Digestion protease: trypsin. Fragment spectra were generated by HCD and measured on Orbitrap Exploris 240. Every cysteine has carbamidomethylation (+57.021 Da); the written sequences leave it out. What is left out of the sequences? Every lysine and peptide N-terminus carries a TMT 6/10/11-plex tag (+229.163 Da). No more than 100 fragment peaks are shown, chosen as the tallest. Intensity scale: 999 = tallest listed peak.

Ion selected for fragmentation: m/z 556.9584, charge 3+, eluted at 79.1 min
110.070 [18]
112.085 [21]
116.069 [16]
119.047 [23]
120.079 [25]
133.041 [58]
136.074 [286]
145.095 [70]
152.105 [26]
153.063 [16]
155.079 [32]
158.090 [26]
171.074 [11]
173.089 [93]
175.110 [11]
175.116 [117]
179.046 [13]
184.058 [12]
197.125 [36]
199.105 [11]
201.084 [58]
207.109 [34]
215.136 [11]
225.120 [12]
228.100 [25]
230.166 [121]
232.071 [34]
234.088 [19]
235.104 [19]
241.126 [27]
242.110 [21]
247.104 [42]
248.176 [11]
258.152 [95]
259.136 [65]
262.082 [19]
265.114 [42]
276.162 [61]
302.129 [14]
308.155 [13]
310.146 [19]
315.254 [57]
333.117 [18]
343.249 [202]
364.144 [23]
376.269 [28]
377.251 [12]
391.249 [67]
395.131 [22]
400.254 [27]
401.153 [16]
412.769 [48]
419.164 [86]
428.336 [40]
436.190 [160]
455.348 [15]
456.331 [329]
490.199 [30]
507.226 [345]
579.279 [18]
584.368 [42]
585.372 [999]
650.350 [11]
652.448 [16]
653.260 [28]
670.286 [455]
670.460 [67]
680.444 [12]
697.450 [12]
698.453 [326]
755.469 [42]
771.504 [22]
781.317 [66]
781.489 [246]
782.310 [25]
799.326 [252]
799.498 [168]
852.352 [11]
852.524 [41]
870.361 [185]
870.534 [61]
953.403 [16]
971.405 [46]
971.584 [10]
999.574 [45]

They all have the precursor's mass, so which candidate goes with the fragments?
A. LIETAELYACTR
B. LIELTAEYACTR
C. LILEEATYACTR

Final answer: B, LIELTAEYACTR. How many b and y ions does each candidate match? 9 for A, 14 for B and 9 for C.

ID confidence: very strong, 99%
Peak assignments: 585.372 b3 | 670.286 y5 | 507.226 y4 | 456.331 b2 | 698.453 b4 | 136.074 immonium Y | 799.326 y6 | 781.489 b5-H2O | 343.249 b1 | 870.361 y7 | 799.498 b5 | 436.190 y3 | 230.166 whole tag | 175.116 y1 | 258.152 y2-H2O | 173.089 int. TA | 419.164 y3-NH3 | 145.095 int. TA-CO | 670.460 a4 | 781.317 y6-H2O | 259.136 y2-NH3 | 870.534 b6 | 276.162 y2 | 201.084 int. AE | 133.041 immonium C(cam) | 315.254 a1 | 971.405 y8 | 999.574 b7 | 852.524 b6-H2O | 428.336 a2 | 197.125 int. LT-H2O | 232.071 int. AC | 207.109 int. YA-CO | 155.079 int. TA-H2O | 490.199 y4-NH3 | 653.260 y5-NH3 | 158.090 y1-NH3 | 364.144 int. AEY | 771.504 a5 | 395.131 int. YAC | 112.085 immonium R-NH3 | 234.088 int. CT-CO | 262.082 int. CT | 235.104 int. YA | 333.117 int. ACT | 953.403 y8-H2O | 302.129 int. TAE | 680.444 b4-H2O | 852.352 y7-H2O | 215.136 int. LT | 971.584 a7